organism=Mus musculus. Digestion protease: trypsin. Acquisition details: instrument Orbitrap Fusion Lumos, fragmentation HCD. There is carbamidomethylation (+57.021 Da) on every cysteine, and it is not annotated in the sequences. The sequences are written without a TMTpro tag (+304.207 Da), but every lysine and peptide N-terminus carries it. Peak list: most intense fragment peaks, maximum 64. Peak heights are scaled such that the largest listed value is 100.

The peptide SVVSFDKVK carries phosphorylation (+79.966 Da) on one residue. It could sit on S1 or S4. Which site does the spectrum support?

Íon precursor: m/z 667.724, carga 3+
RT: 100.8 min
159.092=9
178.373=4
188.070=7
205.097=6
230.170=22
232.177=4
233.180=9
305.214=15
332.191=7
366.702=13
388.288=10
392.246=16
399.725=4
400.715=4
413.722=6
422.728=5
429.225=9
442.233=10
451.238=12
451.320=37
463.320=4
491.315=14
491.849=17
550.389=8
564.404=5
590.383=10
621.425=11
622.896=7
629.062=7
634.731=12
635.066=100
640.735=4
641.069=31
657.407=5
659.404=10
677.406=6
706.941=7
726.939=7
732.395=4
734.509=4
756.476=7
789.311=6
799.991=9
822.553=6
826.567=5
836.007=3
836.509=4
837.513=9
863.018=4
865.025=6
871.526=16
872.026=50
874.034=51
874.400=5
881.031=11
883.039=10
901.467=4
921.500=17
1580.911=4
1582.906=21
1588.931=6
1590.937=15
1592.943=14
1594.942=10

It is S4, and not S1, that fits b1 at 392.246, b2 at 491.315 and b3 at 590.383. The modification is placed on S4, which gives SVVS[Phospho]FDKVK.

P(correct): 0.99
Explained peaks:
ion	m/z
y1	451.320
y2	550.389
y3 2+	491.849
y5 2+	622.896
b1	392.246
b2	491.315
b3	590.383
y6-H3PO4 2+	657.407
y7-H3PO4 2+	706.941
y8-H3PO4 2+	756.476
b4-H3PO4	659.404
b6-H3PO4	921.500
b7-H3PO4 2+	677.406
b8-H3PO4 2+	726.939
a2	463.320
precursor-H3PO4 3+	635.066
intact tag	305.214